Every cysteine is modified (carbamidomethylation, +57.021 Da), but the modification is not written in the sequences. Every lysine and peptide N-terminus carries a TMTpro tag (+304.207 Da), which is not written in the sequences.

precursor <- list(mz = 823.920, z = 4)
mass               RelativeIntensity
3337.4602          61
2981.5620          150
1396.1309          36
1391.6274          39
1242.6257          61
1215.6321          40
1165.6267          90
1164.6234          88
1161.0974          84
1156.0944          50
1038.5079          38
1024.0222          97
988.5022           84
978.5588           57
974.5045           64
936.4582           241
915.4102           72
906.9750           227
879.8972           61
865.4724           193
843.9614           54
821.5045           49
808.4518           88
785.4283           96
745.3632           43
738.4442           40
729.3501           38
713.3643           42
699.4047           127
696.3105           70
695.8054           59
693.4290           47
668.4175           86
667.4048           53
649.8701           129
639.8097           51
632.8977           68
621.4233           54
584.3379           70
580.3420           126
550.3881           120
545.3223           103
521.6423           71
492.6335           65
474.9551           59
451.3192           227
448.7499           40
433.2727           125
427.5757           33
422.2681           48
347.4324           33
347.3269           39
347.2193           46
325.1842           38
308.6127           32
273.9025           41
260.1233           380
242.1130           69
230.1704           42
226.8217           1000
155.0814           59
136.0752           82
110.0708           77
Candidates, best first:
  QFLDGIADGPVPFRYPAGDYHADLLPGS (90%)
Formula: C146[13C]7H223N35[15N]2O44
Monoisotopic mass: 3291.6525 Da
Explained intensity: 30%
Bond coverage: 11 of 27
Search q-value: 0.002
Explained peaks: 260.12 = y3+; 433.27 = b1+; 580.34 = b2+; 693.43 = b3+; 808.45 = b4+; 865.47 = b5+; 978.56 = b6+; 1164.62 = b8+; 1161.10 = b19++; 1242.63 = b20++; 936.46 = b23+++; 242.11 = y3-H2O+; 110.07 = imm(H); 136.08 = imm(Y); 1165.63 = b8+ iso1

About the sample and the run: Proteolysis: trypsin. Which instrument? Orbitrap Fusion Lumos.